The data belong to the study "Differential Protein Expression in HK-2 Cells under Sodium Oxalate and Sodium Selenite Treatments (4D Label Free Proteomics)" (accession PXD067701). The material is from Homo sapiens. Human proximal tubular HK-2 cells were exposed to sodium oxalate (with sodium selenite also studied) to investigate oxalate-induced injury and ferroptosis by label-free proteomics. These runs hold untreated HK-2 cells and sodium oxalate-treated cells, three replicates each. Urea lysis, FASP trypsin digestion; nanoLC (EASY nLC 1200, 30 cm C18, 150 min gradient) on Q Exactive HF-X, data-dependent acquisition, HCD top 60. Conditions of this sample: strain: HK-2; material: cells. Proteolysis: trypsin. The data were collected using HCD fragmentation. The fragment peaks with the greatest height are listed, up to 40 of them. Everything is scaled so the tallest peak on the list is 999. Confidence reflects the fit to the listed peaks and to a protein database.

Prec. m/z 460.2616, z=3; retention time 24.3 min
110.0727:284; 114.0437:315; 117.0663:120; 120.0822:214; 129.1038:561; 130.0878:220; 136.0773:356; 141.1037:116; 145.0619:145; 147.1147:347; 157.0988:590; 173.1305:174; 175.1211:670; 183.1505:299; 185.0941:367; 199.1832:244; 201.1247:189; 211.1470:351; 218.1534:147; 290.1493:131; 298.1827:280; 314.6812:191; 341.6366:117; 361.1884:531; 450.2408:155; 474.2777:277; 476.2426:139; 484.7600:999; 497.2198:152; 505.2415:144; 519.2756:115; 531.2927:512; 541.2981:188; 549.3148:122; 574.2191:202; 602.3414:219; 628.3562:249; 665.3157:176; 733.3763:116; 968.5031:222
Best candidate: SPLLPANHVTMAK (prob. 0.99)
PTMs: none; Molecular formula: C61H103N17O17S; Monoisotopic mass: 1377.7439 Da; Precursor mass error: +13.8 ppm; Explained intensity: 56%; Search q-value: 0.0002; Protein match: Isoleucine--tRNA ligase, mitochondrial (IARS2, Q9NSE4); Residues: 374-386; Protein's organism: Homo sapiens; Specificity: one end was not made by the enzyme
Explained peaks:
m/z 110.0727: imm H
m/z 129.1038: y1-18
m/z 130.0878: y1-17
m/z 147.1147: y1
m/z 157.0988: a2
m/z 183.1505: internal-PL-28
m/z 185.0941: b2
m/z 201.1247: y2-17
m/z 211.1470: internal-PL
m/z 218.1534: y2
m/z 298.1827: b3
m/z 450.2408: y4
m/z 476.2426: y9-17^2
m/z 484.7600: y9^2
m/z 519.2756: internal-PANHV
m/z 531.2927: y5-18
m/z 541.2981: y10^2
m/z 549.3148: y5
m/z 968.5031: y9